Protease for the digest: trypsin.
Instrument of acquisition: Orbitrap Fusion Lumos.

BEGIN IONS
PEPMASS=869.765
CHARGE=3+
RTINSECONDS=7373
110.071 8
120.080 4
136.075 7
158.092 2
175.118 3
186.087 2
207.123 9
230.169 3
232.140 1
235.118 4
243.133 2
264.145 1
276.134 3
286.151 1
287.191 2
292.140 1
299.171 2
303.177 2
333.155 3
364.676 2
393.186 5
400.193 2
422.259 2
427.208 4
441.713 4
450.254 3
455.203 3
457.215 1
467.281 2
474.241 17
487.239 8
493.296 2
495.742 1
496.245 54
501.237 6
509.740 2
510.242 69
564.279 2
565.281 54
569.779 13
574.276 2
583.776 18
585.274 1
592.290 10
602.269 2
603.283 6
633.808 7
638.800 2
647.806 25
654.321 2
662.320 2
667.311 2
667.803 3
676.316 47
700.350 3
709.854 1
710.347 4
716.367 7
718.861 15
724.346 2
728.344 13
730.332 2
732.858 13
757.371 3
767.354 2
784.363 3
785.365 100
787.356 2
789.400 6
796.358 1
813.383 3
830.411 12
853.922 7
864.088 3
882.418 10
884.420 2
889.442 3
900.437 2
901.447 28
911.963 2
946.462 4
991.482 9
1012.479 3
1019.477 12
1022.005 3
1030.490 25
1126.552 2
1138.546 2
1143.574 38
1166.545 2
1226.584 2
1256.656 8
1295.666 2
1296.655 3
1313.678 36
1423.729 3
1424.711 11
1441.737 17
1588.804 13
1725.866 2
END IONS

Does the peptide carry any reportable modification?
Yes. Reportable: a TMT 6/10/11-plex tag on the N-terminus.

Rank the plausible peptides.
(+229.16)-GYDYGPHFQGILEANLEGNAGR, 0.99

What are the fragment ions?
mz,ion
110.071,imm. H
120.080,imm. F
136.075,imm. Y
158.092,y1-17
175.118,y1
186.087,internal-QG
207.123,internal-PH-28
230.169,cleaved tag
232.140,y2
235.118,internal-PH
243.133,internal-LE
276.134,internal-FQ
286.151,y3-17
287.191,b1
292.140,internal-GPH
299.171,internal-QGI
303.177,y3
333.155,internal-FQG
400.193,y4-17
422.259,a2
450.254,b2
455.203,internal-YGPH
457.215,y5-17
474.241,y5
501.237,b7-18^2
510.242,b7^2
565.281,b3
583.776,b8^2
585.274,y6-18
603.283,y6
638.800,b9-18^2
647.806,b9^2
667.311,b10-18^2
667.803,b10-17^2
676.316,b10^2
700.350,a4
716.367,y7
724.346,b11-17^2
728.344,b4
732.858,b11^2
757.371,a5
767.354,b5-18
785.365,b5
789.400,b12^2
813.383,y8-17
830.411,y8
853.922,b13^2
864.088,parent-17^3
882.418,b6
884.420,y9-17
889.442,b14^2
901.447,y9
911.963,y17^2
946.462,b15^2
991.482,a7
1012.479,y10-18
1019.477,b7
1022.005,y19^2
1030.490,y10
1126.552,y11-17
1138.546,a8
1143.574,y11
1166.545,b8
1256.656,y12
1295.666,y13-18
1296.655,y13-17
1313.678,y13
1423.729,y14-18
1424.711,y14-17
1441.737,y14
1588.804,y15
1725.866,y16

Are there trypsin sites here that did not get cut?
No site was missed.

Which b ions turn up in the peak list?
b1, b2, b3, b4, b5, b6, b7, b8, b9, b10, b11, b12, b13, b14 and b15.

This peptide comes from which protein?
Fatty acid synthase (FASN, A0ABI7YDG3), residues 1153 to 1174.